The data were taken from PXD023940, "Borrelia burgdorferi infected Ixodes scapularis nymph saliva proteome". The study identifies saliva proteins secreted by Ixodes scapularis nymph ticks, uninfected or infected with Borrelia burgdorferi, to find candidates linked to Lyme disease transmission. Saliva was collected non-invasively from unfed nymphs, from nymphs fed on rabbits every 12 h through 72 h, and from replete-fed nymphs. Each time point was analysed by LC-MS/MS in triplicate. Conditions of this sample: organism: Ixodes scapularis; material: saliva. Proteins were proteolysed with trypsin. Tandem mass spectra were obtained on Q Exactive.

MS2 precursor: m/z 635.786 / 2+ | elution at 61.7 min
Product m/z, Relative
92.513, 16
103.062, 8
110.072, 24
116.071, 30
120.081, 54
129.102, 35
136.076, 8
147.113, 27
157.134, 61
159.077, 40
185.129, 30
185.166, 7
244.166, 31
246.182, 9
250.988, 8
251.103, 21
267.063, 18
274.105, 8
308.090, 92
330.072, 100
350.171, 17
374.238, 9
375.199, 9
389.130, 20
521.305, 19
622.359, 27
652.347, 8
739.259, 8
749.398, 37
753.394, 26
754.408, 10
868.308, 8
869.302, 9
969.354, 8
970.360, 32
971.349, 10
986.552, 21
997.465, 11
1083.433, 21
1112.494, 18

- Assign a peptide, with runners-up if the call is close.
  TGDDEMTFQVK, confident

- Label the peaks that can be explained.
  147.113 y1, 246.182 y2, 374.238 y3, 521.305 y4, 622.359 y5, 753.394 y6, 997.465 y8, 1112.494 y9, 159.077 b2, 274.105 b3, 389.130 b4, 129.102 y1-H2O, 120.081 Imm-F

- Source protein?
  Putative secreted salivary protein (Q4PMM6, Ixodes scapularis), residues 236 to 246.